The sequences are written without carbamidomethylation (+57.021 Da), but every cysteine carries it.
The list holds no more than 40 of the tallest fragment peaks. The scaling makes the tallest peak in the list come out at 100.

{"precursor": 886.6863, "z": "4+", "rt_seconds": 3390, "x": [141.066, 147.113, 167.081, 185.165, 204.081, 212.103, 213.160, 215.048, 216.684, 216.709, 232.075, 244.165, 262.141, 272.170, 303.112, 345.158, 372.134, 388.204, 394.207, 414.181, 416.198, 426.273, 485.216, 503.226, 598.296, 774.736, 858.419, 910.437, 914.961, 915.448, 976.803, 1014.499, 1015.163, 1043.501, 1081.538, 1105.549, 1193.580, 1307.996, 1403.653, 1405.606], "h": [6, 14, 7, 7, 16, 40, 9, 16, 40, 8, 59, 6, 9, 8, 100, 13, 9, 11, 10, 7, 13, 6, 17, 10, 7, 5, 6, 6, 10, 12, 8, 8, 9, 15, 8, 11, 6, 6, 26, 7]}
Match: ACALSIAESCRPGDKVPSIKPNAGEESVMNLDK (prob. 0.90)
Theoretical neutral mass: 3542.7167 Da
Error: -0.2 ppm
Share of listed intensity explained: 68%
Cleavages seen: 9 of 32
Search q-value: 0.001
Protein: Succinate dehydrogenase [ubiquinone] flavoprotein subunit, mitochondrial (SDHA, P31039)
Taxon: Bos taurus
Neutral mass: 3542.716 Da
Peaks accounted for: 147.113 = y1, 204.081 = a2, 212.103 = int. PN, 232.075 = b2, 262.141 = y2, 303.112 = b3, 345.158 = int. CAL, 388.204 = a4, 416.198 = b4, 426.273 = int. PSIK, 485.216 = b5-H2O, 503.226 = b5, 598.296 = b6-H2O, 858.419 = b16++, 914.961 = y17++, 976.803 = y27+++, 1014.499 = y28+++, 1043.501 = y29+++, 1105.549 = y21-H2O++, 1403.653 = y13

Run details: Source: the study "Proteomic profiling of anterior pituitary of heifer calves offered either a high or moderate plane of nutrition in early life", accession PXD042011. Taxonomy: Bos taurus. Conditions of this sample: material: anterior pituitary; treatment: high plane of nutrition; time: 21 weeks of age. Digestion was done with trypsin. Measured on Q Exactive HF (HCD).